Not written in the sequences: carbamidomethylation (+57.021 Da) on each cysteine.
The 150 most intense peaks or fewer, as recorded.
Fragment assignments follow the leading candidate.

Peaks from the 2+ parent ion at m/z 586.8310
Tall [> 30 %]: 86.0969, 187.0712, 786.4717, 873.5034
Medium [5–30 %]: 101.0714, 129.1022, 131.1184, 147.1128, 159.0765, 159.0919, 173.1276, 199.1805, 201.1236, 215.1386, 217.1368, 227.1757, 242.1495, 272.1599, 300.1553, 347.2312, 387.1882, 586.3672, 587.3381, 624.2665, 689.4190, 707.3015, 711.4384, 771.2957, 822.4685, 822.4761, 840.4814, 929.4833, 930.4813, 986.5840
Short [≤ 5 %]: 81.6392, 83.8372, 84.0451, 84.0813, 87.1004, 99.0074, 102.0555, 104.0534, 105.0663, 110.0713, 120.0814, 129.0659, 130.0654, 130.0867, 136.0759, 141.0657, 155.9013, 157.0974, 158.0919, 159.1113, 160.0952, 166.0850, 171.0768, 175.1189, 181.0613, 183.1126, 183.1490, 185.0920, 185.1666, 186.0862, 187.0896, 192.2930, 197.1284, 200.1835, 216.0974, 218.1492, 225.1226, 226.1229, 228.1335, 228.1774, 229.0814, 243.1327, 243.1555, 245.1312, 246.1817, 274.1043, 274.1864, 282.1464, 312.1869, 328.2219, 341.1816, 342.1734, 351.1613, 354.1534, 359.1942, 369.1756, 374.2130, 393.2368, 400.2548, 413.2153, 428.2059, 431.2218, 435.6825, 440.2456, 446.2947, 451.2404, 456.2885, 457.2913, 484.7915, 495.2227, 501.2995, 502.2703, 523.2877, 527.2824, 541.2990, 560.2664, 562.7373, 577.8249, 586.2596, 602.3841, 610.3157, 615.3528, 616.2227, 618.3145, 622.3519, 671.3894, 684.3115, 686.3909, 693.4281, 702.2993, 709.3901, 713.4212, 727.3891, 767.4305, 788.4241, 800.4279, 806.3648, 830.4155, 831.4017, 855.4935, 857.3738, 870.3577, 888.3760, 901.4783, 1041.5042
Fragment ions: 786.47 [y8] | 86.10 [imm. L/I] | 873.50 [y9] | 187.07 [b2] | 201.12 [int IS] | 300.16 [b3] | 159.08 [a2] | 387.19 [b4] | 147.11 [y1] | 129.10 [y1-H2O] | 689.42 [y7] | 986.58 [y10] | 272.16 [a3] | 347.23 [y3] | 215.14 [int EI-CO] | 173.13 [int IS-CO] | 341.18 [int PSGV] | 130.09 [y1-NH3] | 185.09 [int SP] | 446.29 [y4] | 602.38 [y6] | 84.05 [imm. E-H2O] | 369.18 [b4-H2O] | 87.10 [imm. L/I+i] | 102.06 [imm. E] | 157.10 [int GV] | 246.18 [y2] | 243.13 [int EI] | 541.30 [int PSGVVT] | 183.11 [int IS-H2O] | 84.08 [imm. K-NH3] | 577.82 [prec-H2O^2] | 282.15 [b3-H2O] | 484.79 [y10-H2O^2] | 855.49 [y9-H2O] | 225.12 [int EI-H2O] | 359.19 [a4]
Plausible peptides:
1. GEISPSGVVTVK [99%]
Cleavages seen: 9 of 11; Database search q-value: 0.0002; Observed mass: 1171.647 Da; Order taken from the database: G1-E2, G7-V8

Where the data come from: Organism of origin: Arabidopsis thaliana. Conditions of this sample: strain: Col-0; material: root; treatment: biotin 150 µM, 1 h; extract: streptavidin pull-down of biotinylated proteins. Proteolysis: trypsin. Acquisition instrument: Q Exactive HF. The software merged each recognised isotope cluster into one peak at charge 1.